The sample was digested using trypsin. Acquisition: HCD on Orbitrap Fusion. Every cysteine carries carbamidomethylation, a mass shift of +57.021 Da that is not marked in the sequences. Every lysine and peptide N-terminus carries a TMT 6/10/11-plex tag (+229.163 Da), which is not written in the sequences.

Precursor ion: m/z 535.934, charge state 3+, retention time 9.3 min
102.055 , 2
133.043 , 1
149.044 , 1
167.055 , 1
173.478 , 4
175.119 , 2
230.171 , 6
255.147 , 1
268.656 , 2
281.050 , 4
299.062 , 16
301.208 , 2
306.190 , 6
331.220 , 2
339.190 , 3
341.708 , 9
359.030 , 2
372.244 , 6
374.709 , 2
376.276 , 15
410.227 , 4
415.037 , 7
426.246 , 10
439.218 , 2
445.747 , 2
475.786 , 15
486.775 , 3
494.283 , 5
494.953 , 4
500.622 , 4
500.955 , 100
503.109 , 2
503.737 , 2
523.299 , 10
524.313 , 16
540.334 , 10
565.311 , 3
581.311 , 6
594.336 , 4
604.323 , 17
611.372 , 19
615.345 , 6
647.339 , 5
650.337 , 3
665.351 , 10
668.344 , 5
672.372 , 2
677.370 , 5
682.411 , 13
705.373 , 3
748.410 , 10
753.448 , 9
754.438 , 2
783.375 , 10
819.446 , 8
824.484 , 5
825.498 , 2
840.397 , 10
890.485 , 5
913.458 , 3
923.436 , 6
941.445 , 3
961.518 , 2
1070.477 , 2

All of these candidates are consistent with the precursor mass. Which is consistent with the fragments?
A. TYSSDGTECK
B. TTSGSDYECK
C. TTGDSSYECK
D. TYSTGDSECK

Result: A, TYSSDGTECK. b and y ions matched in the spectrum: 11 for A, 6 for B, 7 for C and 8 for D.

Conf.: 0.99
Labelled peaks: y1 = 376.276, y2^2 = 268.656, y3 = 665.351, b1 = 331.220, b2 = 494.283, b3 = 581.311, b4 = 668.344, b5 = 783.375, b6 = 840.397, b7 = 941.445, b8 = 1070.477, y3-18 = 647.339, b4-18 = 650.337, b7-18 = 923.436, imm E = 102.055, imm C(cam) = 133.043, tag ion = 230.171